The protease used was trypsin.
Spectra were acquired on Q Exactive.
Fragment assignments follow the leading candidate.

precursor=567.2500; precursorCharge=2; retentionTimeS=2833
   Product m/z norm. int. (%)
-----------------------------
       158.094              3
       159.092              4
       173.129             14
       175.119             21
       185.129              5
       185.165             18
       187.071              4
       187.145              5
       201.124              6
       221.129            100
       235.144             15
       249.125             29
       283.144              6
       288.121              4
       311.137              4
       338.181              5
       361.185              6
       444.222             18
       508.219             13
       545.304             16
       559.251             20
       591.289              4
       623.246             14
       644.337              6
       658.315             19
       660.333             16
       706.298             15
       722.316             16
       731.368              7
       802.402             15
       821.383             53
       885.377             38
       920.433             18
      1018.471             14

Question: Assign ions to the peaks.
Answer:
a2	221.13
y7-CH4SO	821.38
y7	885.38
b2	249.13
y1	175.12
y5-CH4SO	559.25
y6-CH4SO	658.32
y4-CH4SO	444.22
y6	722.32
y5	623.25
y4	508.22
FY-CO internal	283.14
FY internal	311.14
EG internal	187.07
y1-NH3	158.09

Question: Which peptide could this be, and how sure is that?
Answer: TFYVDEGM[Oxidation]R
Chance of being right: 99%

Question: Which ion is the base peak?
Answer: m/z 221.129: a2, the first 2 residues (TF), charge 1+, minus CO.

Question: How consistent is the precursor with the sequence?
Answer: The calculated m/z comes out at 567.2502, for an error of -0.4 ppm.

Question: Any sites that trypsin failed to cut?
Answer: Missed cleavages: none.

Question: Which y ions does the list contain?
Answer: y1, y4, y5, y6 and y7.